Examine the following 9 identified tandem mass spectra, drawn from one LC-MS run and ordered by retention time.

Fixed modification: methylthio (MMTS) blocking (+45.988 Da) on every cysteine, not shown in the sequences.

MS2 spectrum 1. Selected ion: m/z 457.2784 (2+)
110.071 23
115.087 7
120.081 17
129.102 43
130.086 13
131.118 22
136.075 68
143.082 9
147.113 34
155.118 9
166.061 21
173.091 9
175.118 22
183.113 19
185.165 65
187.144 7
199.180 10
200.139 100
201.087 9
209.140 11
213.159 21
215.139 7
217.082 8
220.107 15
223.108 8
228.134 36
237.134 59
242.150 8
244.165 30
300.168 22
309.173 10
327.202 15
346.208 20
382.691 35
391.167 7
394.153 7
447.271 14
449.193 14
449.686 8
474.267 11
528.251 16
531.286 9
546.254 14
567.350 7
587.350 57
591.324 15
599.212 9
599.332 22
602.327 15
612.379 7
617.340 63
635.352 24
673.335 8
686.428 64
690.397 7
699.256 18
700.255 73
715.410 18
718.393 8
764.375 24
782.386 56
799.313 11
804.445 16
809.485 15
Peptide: NLVLQAQK
Probability: 98%
Not ruled out: none found
Modifications: none
Precursor mass error: +3.3 ppm
Observed mass: 912.542 Da
Ion assignments:
y(1)-H2O+	129.102
y(1)-NH3+	130.086
y(1)+	147.113
a(2)+	200.139
b(2)+	228.134
b(3)+	327.202
y(3)+	346.208
y(4)+	474.267
y(5)+	587.350

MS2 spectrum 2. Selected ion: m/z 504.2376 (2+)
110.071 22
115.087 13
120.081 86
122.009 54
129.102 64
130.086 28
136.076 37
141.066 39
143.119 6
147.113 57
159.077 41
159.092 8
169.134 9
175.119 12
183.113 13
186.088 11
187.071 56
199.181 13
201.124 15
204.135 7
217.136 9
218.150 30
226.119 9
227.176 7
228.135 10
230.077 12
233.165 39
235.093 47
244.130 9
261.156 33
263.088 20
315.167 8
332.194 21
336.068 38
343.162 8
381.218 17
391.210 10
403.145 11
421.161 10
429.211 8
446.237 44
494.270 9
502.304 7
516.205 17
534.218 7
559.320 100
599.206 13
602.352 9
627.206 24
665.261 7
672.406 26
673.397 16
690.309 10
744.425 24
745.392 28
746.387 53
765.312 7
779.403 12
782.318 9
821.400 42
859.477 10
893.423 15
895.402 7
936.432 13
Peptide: ADCIINANK
Probability: 99%
Not ruled out: none found
Modifications: only the fixed ones
Precursor mass error: +3.0 ppm
Observed mass: 1006.461 Da
Ion assignments:
y(1)-H2O+	129.102
y(1)-NH3+	130.086
y(1)+	147.113
a(2)+	159.077
b(2)+	187.071
y(2)-NH3+	244.130
y(2)+	261.156
y(3)-NH3+	315.167
y(3)+	332.194
b(3)+	336.068
y(4)-NH3+	429.211
y(4)+	446.237
y(5)+	559.320
y(6)+	672.406
y(7)+	821.400
y(8)+	936.432

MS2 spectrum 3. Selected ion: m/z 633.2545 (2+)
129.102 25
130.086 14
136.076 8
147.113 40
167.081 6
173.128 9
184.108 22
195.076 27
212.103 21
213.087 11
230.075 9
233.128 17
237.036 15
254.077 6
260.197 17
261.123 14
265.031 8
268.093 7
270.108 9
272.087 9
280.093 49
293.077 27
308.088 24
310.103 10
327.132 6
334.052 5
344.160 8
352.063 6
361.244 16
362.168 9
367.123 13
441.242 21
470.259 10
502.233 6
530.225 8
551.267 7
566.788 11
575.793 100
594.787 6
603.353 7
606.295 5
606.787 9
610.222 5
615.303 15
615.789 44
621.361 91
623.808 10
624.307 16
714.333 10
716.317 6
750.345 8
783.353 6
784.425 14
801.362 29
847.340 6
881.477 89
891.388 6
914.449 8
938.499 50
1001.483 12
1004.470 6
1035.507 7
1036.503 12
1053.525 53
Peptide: DCSLSYTSESK
Probability: 90%
Not ruled out: none found
Modifications: only the fixed ones
Precursor mass error: -0.6 ppm
Observed mass: 1264.494 Da
Ion assignments:
y(1)-H2O+	129.102
y(1)-NH3+	130.086
imm(Y)	136.076
y(1)+	147.113
a(2)+	237.036
b(2)+	265.031
b(3)-H2O+	334.052
b(3)+	352.063
y(5)+	551.267
y(6)+	714.333
y(7)-H2O+	783.353
y(7)+	801.362
y(8)+	914.449
y(9)+	1001.483

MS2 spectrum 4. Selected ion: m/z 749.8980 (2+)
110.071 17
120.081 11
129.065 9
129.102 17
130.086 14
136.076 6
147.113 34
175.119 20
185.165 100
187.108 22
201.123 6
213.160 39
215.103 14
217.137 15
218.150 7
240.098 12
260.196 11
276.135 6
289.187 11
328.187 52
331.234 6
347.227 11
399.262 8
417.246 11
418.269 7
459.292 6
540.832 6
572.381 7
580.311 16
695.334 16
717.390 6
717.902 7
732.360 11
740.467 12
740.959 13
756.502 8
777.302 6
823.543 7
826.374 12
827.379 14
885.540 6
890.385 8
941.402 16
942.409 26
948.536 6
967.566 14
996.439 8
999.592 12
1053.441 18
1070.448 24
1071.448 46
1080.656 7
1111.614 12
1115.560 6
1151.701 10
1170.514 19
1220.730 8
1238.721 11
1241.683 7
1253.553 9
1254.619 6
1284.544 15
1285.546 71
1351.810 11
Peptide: EQNQNEALLQAIK
Probability: 90%
Not ruled out: none found
Modifications: none
Precursor mass error: +1.8 ppm
Observed mass: 1497.781 Da
Ion assignments:
y(1)-H2O+	129.102
y(1)-NH3+	130.086
y(1)+	147.113
b(2)-H2O+	240.098
y(2)+	260.196
y(3)+	331.234
y(4)+	459.292
y(5)+	572.381
y(7)+	756.502
y(8)+	885.540
y(9)+	999.592
y(11)+	1241.683

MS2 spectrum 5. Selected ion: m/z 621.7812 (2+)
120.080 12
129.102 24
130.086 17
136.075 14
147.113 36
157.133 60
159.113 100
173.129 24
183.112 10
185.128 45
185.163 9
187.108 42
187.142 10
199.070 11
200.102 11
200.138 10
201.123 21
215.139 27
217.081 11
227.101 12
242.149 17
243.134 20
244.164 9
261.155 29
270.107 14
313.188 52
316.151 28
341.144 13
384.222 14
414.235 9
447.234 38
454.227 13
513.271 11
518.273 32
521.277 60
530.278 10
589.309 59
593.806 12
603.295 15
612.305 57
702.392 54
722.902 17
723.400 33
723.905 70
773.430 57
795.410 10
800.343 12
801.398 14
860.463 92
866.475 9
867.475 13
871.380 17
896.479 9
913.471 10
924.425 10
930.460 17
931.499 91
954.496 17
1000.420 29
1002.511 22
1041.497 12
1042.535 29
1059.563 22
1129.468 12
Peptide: IEEACEIYAR
Probability: 90%
Not ruled out: none found
Modifications: only the fixed ones
Precursor mass error: +4.7 ppm
Observed mass: 1241.548 Da
Ion assignments:
imm(Y)	136.075
a(2)+	215.139
b(2)+	243.134
y(6)+	800.343
y(7)+	871.380
y(8)+	1000.420
y(9)+	1129.468

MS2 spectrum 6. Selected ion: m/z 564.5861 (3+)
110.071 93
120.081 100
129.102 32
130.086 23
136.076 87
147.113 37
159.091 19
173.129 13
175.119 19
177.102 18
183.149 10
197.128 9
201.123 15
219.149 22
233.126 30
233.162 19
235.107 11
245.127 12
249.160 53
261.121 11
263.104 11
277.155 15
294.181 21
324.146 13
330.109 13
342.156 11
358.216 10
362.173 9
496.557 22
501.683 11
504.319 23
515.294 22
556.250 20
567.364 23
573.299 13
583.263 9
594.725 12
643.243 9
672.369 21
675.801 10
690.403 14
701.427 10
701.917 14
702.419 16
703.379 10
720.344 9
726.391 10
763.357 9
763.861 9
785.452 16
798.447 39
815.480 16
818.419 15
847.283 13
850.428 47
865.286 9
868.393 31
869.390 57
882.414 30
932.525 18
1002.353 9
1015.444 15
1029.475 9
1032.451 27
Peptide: GFHCESSAHWPIFK
Probability: 99%
Not ruled out: none found
Modifications: only the fixed ones
Precursor mass error: -1.2 ppm
Observed mass: 1690.736 Da
Ion assignments:
imm(H)	110.071
imm(F)	120.081
y(1)-H2O+	129.102
y(1)-NH3+	130.086
y(1)+	147.113
imm(W)	159.091
a(2)+	177.102
y(2)-NH3+	277.155
y(2)+	294.181
b(3)-H2O+	324.146
b(3)+	342.156
y(12)+++	496.557
b(9)++	501.683
y(4)+	504.319
b(10)++	594.725
b(11)++	643.243
y(11)++	675.801
y(5)+	690.403
b(8)-H2O+	847.283
b(8)+	865.286
b(9)+	1002.353
Likely interfering peptide: VFDAIM(+15.99)NFR [z=2] - y(1)+ 175.119, b(3)+ 362.173, y(4)+ 583.263, y(7)+ 882.414, y(8)+ 1029.475

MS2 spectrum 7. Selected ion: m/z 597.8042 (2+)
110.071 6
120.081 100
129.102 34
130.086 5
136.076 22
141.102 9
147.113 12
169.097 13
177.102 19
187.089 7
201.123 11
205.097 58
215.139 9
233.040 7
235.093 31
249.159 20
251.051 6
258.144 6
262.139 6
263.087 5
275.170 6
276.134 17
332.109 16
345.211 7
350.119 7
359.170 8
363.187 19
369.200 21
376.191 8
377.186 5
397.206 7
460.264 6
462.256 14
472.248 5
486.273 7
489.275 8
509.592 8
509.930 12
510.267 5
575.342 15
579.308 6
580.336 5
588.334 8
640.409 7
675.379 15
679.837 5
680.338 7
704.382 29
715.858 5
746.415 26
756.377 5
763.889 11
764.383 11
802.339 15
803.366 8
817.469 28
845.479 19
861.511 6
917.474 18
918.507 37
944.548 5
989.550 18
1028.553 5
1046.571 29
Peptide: CTVVASVLGSGR
Probability: 90%
Not ruled out: none found
Modifications: only the fixed ones
Precursor mass error: +3.5 ppm
Observed mass: 1193.594 Da
Ion assignments:
b(2)-H2O+	233.040
b(2)+	251.051
b(3)-H2O+	332.109
b(3)+	350.119
y(4)-NH3+	359.170
y(4)+	376.191
y(5)-NH3+	472.248
y(5)+	489.275
y(7)+	675.379
y(8)+	746.415
y(9)+	845.479
y(10)+	944.548

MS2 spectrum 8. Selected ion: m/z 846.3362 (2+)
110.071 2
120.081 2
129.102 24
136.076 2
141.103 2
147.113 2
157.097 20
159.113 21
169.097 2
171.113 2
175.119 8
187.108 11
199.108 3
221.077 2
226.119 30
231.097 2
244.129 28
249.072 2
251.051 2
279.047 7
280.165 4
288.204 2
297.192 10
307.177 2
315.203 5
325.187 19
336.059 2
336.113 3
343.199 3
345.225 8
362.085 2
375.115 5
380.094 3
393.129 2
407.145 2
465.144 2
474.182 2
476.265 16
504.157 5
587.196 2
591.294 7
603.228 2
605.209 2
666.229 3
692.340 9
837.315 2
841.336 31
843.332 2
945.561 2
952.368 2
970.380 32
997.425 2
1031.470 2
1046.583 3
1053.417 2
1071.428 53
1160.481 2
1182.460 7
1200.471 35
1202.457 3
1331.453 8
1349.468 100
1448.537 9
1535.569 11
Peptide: GVSVCETECTDMGLR
Probability: 99%
Not ruled out: none found
Modifications: only the fixed ones
Precursor mass error: +5.0 ppm
Observed mass: 1690.658 Da
Ion assignments:
a(2)+	129.102
b(2)+	157.097
int. VS-CO	159.113
int. VS-H2O	169.097
int. GL	171.113
y(1)+	175.119
int. VS	187.108
int. VC-CO	221.077
b(3)-H2O+	226.119
int. ET	231.097
b(3)+	244.129
int. VC	249.072
int. CT	251.051
int. CE	279.047
y(2)+	288.204
a(4)+	315.203
b(4)-H2O+	325.187
b(4)+	343.199
y(3)+	345.225
int. CET-H2O	362.085
int. CET	380.094
int. SVCE	465.144
b(5)-H2O+	474.182
y(4)+	476.265
y(5)+	591.294
b(6)-H2O+	603.228
y(11)-H2O++	666.229
y(6)+	692.340
y(7)+	841.336
y(8)-H2O+	952.368
y(8)+	970.380
y(9)-H2O+	1053.417
y(9)+	1071.428
y(10)-H2O+	1182.460
y(10)+	1200.471
y(11)-H2O+	1331.453
y(11)+	1349.468
y(12)+	1448.537
y(13)+	1535.569

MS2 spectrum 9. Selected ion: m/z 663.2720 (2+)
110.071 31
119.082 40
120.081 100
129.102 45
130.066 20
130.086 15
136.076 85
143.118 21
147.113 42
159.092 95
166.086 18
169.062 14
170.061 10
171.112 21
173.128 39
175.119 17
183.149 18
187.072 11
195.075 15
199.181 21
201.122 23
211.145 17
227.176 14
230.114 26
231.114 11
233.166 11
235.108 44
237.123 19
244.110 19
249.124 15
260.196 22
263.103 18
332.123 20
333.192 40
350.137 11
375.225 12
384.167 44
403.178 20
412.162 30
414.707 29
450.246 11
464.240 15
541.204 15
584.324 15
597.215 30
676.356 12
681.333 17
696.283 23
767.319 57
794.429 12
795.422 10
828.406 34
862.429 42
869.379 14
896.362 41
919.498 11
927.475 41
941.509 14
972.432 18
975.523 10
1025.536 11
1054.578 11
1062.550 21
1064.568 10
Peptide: EGGWEAVCDWK
Probability: 99%
Not ruled out: none found
Modifications: only the fixed ones
Precursor mass error: +5.9 ppm
Observed mass: 1324.529 Da
Ion assignments:
y(1)-H2O+	129.102
y(1)-NH3+	130.086
y(1)+	147.113
imm(W)	159.092
b(2)-H2O+	169.062
b(2)+	187.072
y(2)+	333.192
y(6)++	384.167
b(4)-H2O+	412.162
b(5)-H2O+	541.204
y(4)+	597.215
y(5)+	696.283
y(6)+	767.319
y(7)+	896.362

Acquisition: The origin of the sample is Rattus norvegicus. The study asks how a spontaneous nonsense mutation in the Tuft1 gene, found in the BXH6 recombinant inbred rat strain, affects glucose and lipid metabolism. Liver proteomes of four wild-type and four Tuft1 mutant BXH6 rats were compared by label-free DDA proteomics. The sample: strain: BXH6 recombinant inbred; material: liver; genotype: wild type. Digestion was done with trypsin. Mass spectrometer: Orbitrap Exploris 480. Fragmentation method: HCD.